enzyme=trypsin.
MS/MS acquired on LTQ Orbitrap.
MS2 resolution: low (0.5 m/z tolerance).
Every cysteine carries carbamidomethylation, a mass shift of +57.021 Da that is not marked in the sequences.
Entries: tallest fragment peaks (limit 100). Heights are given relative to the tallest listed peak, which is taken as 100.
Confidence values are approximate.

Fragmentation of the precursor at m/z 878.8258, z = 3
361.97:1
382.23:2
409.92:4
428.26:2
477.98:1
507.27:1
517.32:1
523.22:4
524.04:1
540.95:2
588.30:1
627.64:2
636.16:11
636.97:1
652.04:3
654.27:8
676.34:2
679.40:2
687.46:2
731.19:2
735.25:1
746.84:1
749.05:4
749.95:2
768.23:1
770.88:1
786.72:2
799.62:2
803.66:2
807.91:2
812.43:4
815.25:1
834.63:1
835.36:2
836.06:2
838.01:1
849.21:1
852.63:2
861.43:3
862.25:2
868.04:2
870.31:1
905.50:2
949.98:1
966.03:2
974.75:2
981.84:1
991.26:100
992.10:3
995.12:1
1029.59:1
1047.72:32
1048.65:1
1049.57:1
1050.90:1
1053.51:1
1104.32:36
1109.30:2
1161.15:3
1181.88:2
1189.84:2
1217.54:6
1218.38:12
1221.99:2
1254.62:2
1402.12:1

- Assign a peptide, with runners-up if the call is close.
    TVGGILLPTSVQSKPQGGQVVAVGEGR (0.99)

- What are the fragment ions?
  523.22 is b6-H2O, 524.04 is b6-H2O M+1, 636.16 is b7-H2O, 636.97 is b7-H2O M+1, 654.27 is b7, 812.43 is y25+++, 861.43 is b18++, 991.26 is y20++, 1047.72 is y21++, 1104.32 is y22++, 1109.30 is b23++, 1161.15 is y23++, 1217.54 is y25++

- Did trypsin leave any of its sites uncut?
  Count: 0.

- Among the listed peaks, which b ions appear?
  b7, b18 and b23.

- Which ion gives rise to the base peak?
  At m/z 991.26 the ion is y20++, which denotes the last 20 residues (PTSVQSKPQGGQVVAVGEGR), charge 2+.

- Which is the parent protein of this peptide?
  20 kDa chaperonin, chloroplastic (Os09g0438700, Q0J1I1), residues 73 to 99.